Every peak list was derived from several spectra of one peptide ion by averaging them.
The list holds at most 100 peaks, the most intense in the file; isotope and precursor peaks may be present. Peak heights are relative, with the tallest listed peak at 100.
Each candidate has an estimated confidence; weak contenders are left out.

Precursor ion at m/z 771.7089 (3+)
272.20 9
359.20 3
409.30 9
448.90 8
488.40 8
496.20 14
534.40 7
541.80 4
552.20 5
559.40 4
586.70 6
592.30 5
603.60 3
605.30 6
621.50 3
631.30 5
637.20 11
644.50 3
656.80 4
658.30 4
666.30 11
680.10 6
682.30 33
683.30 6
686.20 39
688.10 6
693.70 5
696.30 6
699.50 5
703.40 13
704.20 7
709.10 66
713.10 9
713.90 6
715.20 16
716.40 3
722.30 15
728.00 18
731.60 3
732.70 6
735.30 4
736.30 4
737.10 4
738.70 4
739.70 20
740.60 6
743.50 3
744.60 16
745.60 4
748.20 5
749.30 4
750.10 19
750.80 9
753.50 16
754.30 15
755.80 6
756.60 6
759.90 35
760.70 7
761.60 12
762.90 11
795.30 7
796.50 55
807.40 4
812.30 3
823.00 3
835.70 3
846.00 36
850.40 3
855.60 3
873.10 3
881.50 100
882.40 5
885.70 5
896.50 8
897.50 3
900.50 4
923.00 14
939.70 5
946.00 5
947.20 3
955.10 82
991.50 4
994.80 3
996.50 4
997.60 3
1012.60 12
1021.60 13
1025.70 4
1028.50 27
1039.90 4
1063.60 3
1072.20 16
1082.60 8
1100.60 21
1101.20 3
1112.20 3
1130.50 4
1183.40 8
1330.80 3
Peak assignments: 272.20 (y2); 409.30 (y3); 496.20 (y4); 552.20 (b5); 592.30 (y10(2+)); 637.20 (y16(3+)); 666.30 (y11(2+)); 682.30 (y5); 683.30 (y5 M+1); 686.20 (y17(3+)); 709.10 (b13(2+)); 715.20 (y18(3+)); 722.30 (b7); 739.70 (y12(2+)); 750.80 (b14-H2O(2+)); 759.90 (b14(2+)); 795.30 (y6); 796.50 (y13(2+)); 846.00 (y14(2+)); 881.50 (y15(2+)); 896.50 (y7); 897.50 (y7 M+1); 955.10 (y16(2+)); 1012.60 (b18-H2O(2+)); 1021.60 (b18(2+)); 1028.50 (y17(2+)); 1072.20 (y18(2+)); 1082.60 (y9); 1100.60 (y19(2+)); 1130.50 (b10); 1183.40 (y10)
Possible peptides:
1) LGSFM[+15.9949]AVNFFTGETLWSHPR - 99%
Mods: oxidation on M5
Matched intensity: 64%
Cleavages seen: 17 of 19
Order not shown by the fragments: G12-E13, P19-R20

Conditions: Biological source: Rattus norvegicus. Tandem mass spectra were obtained by CID. Expect fragment mass errors of up to 0.5 m/z.